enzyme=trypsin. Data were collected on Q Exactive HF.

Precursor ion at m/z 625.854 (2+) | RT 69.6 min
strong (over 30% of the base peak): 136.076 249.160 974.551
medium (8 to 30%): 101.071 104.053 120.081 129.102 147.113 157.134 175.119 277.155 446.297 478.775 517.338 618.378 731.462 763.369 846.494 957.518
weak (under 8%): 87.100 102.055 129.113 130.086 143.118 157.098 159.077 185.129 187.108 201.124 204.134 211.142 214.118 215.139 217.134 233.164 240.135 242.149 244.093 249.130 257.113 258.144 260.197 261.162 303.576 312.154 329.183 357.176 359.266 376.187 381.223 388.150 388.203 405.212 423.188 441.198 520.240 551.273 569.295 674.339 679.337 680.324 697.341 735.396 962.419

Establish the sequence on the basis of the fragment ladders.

The precursor ion at m/z 625.854 carries charge 2+, so its neutral mass is 1249.693 Da.

y ladder, read from the C-terminal end, beginning with water plus a proton (19.018):
y1 147.113: +128.095 = K
y2 260.197: +113.084 = L/I
y3 359.266: +99.069 = V
y4 446.297: +87.031 = S
y5 517.338: +71.041 = A
y6 618.378: +101.040 = T
y7 731.462: +113.084 = L/I
y8 846.494: +115.032 = D
y9 974.551: +128.057 = Q
Taking the last y ion from MH+ leaves 276.15 = a mass that would fit L/I + Y

b series, N-terminal residue first, counted from a proton (1.007):
b2 277.155: +276.148 = a mass that would fit L/I + Y
b3 405.212: +128.057 = Q
b4 520.240: +115.028 = D

From these steps alone: [gap 276.148]QDLTASVLK. L stands for leucine or isoleucine, which have the same mass.

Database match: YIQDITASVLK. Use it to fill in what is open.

YI accounts for the 276.148 gap (calc. 276.147).
The peptide's calculated mass is 1249.692 Da.

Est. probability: 99%
Ion assignments: y1 (147.11), y2 (260.20), y3 (359.27), y4 (446.30), y5 (517.34), y6 (618.38), y7 (731.46), y8 (846.49), y9 (974.55), b2 (277.16), b3 (405.21), b4 (520.24), y1-H2O (129.10), y1-NH3 (130.09), y9-NH3 (957.52), y9-H2O^2+ (478.78), a2 (249.16), int. AS (159.08), int. SV (187.11), int. IT (215.14), int. ASV-H2O (240.14), int. IQ (242.15), int. QD (244.09), int. ASV (258.14), int. IQD (357.18), immonium Q (101.07), immonium Y (136.08)